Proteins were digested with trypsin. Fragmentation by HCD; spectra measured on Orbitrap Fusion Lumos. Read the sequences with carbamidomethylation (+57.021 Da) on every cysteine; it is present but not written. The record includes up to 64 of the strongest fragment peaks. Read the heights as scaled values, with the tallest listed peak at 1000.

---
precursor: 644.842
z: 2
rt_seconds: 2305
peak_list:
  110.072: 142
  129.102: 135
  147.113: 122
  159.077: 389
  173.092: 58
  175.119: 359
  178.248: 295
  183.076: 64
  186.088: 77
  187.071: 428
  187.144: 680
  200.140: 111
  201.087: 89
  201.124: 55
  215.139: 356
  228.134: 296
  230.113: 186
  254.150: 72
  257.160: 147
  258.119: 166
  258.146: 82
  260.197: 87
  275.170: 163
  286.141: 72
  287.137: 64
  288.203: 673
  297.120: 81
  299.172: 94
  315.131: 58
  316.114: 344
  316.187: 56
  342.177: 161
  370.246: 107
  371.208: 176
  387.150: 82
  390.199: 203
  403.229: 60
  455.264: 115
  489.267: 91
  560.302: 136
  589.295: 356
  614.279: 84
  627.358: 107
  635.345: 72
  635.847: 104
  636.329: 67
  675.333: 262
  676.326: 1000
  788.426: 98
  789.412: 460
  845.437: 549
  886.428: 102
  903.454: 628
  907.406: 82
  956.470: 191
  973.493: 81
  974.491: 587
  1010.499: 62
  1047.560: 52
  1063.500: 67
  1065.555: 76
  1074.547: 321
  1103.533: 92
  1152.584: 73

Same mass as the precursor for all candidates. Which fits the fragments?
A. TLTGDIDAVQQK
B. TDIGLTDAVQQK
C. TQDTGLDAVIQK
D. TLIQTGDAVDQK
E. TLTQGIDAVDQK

The answer is E. b and y ions matched: 7 for A, 4 for B, 3 for C, 8 for D and 11 for E.

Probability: 0.99
Marked peaks: y1 147.113 | y2 275.170 | y3 390.199 | y4 489.267 | y5 560.302 | y6 675.333 | y8 845.437 | y9 973.493 | y10 1074.547 | b2 215.139 | b3 316.187 | y1-H2O 129.102 | y2-H2O 257.160 | y2-NH3 258.146 | y9-NH3 956.470 | a2 187.144 | precursor-NH3++ 636.329 | internal GID 286.141 | internal TQG 287.137 | internal QGI 299.172
Probable co-eluting peptide: DAEANLSGEDIR/2 at m/z 645.30, with y1 175.119 | b2 187.071 | y2 288.203 | b3 316.114 | b4 387.150 | y3 403.229 | y5 589.295 | b6 614.279 | y6 676.326 | y7 789.412 | y8 903.454 | y9 974.491 | y10 1103.533